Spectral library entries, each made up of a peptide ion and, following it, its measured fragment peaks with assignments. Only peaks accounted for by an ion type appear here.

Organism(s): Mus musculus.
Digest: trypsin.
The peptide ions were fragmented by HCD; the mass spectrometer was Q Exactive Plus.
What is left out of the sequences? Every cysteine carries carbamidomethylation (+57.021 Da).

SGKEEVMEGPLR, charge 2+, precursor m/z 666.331
pic 1059.510 / 100 (y9)
pic 702.357 / 73 (y6)
pic 930.466 / 71 (y8)
pic 801.427 / 71 (y7)
pic 442.277 / 65 (y4)
pic 402.197 / 48 (b4)
pic 175.118 / 35 (y1)
pic 571.319 / 31 (y5)
pic 531.237 / 26 (b5)
pic 273.155 / 23 (b3)
pic 384.186 / 20 (b4-H2O)
pic 630.308 / 20 (b6)
pic 186.123 / 20 (int. GK)
pic 102.055 / 9 (imm E)
pic 385.256 / 5 (y3)
Probability: 90%

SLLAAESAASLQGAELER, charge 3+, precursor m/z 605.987
pic 674.347 / 100 (y6)
pic 173.128 / 79 (a2)
pic 802.405 / 55 (y7)
pic 201.123 / 51 (b2)
pic 175.119 / 46 (y1)
pic 1002.518 / 29 (y9)
pic 785.376 / 29 (y7-NH3)
pic 314.207 / 23 (b3)
pic 546.281 / 17 (y4)
pic 272.158 / 15 (int. ASL)
pic 1073.549 / 14 (y10)
pic 617.327 / 14 (y5)
pic 915.478 / 14 (y8)
pic 254.148 / 13 (int. ASL-H2O)
pic 417.243 / 12 (y3)
pic 784.385 / 7 (y7-H2O)
pic 304.160 / 6 (y2)
Probability: 99%

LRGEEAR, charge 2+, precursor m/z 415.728
pic 246.157 / 100 (y2)
pic 585.300 / 81 (b5)
pic 86.097 / 81 (imm L/I)
pic 175.120 / 64 (y1)
pic 561.262 / 55 (y5)
pic 253.166 / 30 (b2-NH3)
pic 158.092 / 24 (y1-NH3)
pic 656.336 / 20 (b6)
pic 112.087 / 19 (imm R-NH3)
pic 557.307 / 18 (a5)
pic 456.255 / 11 (b4)
pic 407.214 / 9 (precursor-NH3++)
pic 270.193 / 9 (b2)
pic 229.131 / 8 (y2-NH3)
pic 375.200 / 7 (y3)
pic 628.341 / 7 (a6)
pic 428.263 / 6 (a4)
Probability: 95%

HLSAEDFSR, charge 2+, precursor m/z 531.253
pic 110.072 / 100 (imm H)
pic 811.358 / 88 (y7)
pic 223.155 / 71 (a2)
pic 251.150 / 59 (b2)
pic 86.097 / 55 (imm L/I)
pic 924.443 / 33 (y8)
pic 175.119 / 33 (y1)
pic 409.220 / 28 (b4)
pic 120.081 / 14 (imm F)
pic 724.320 / 9 (y6)
pic 158.092 / 6 (y1-NH3)
pic 84.045 / 6 (imm E-H2O)
pic 173.129 / 5 (int. LS-CO)
pic 653.286 / 5 (b6)
pic 524.247 / 4 (y4)
pic 201.123 / 3 (int. LS)
pic 102.055 / 3 (imm E)
Probability: 99%

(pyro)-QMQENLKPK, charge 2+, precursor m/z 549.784
pic 244.165 / 100 (y2)
pic 86.097 / 94 (imm L/I)
pic 129.102 / 79 (y1-H2O)
pic 371.137 / 48 (b3)
pic 101.071 / 37 (imm Q)
pic 84.081 / 35 (imm K-NH3)
pic 147.112 / 32 (y1)
pic 599.386 / 22 (y5)
pic 728.431 / 22 (y6)
pic 84.045 / 22 (a1)
pic 372.257 / 13 (y3)
pic 226.155 / 12 (y2-H2O)
pic 727.309 / 9 (b6)
pic 243.080 / 9 (b2)
pic 215.085 / 7 (a2)
pic 130.086 / 6 (y1-NH3)
pic 101.107 / 6 (imm K)
pic 357.176 / 6 (int. ENL)
pic 258.107 / 5 (int. QE)
Probability: 99%

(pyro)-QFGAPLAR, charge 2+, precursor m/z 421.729
pic 456.291 / 100 (y4)
pic 86.097 / 95 (imm L/I)
pic 70.066 / 42 (imm P)
pic 120.081 / 39 (imm F)
pic 175.119 / 31 (y1)
pic 259.108 / 28 (b2)
pic 84.045 / 21 (a1)
pic 231.114 / 18 (a2)
pic 246.155 / 16 (y2)
pic 288.134 / 15 (a3)
pic 316.128 / 10 (b3)
pic 359.239 / 8 (y3)
pic 584.346 / 7 (y6)
Probability: 99%